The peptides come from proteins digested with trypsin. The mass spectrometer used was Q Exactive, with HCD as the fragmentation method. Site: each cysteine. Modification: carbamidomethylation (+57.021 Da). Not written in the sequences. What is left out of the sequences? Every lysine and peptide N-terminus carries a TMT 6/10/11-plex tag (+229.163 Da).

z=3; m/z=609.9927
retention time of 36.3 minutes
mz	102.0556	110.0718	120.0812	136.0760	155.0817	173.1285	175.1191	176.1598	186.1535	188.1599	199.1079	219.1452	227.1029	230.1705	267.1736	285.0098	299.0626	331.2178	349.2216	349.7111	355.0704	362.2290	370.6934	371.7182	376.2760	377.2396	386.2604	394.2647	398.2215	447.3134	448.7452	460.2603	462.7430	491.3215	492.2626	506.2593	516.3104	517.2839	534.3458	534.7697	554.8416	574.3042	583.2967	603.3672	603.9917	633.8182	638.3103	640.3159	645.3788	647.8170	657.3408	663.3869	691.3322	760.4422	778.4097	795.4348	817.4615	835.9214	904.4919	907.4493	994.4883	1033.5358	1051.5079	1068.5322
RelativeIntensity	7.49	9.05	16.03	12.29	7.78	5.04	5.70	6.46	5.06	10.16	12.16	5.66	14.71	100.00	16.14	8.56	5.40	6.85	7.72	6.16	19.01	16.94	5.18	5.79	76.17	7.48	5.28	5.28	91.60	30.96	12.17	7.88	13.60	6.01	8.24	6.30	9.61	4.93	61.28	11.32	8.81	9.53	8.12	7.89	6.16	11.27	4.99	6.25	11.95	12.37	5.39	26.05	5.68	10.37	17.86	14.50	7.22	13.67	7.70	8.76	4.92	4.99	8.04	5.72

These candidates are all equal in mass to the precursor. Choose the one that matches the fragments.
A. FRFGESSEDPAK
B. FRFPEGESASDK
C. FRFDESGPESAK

C
For the b and y ions, the match counts are 5 for A, 4 for B and 19 for C.

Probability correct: 0.99
Matched peaks: 376.28 (y(1)) | 447.31 (y(2)) | 534.35 (y(3)) | 663.39 (y(4)) | 760.44 (y(5)) | 817.46 (y(6)) | 904.49 (y(7)) | 1033.54 (y(8)) | 377.24 (b(1)) | 267.17 (b(2)++) | 795.43 (b(4)) | 398.22 (b(4)++) | 462.74 (b(5)++) | 506.26 (b(6)++) | 1068.53 (b(7)) | 534.77 (b(7)++) | 583.30 (b(8)++) | 647.82 (b(9)++) | 691.33 (b(10)++) | 645.38 (y(4)-H2O) | 371.72 (y(5)-H2O++) | 516.31 (b(2)-NH3) | 778.41 (b(4)-NH3) | 907.45 (b(5)-NH3) | 994.49 (b(6)-NH3) | 1051.51 (b(7)-NH3) | 603.99 (prec-H2O+++) | 155.08 (internal GP) | 199.11 (internal PE-CO) | 227.10 (internal PE) | 102.06 (imm E) | 120.08 (imm F) | 230.17 (whole tag)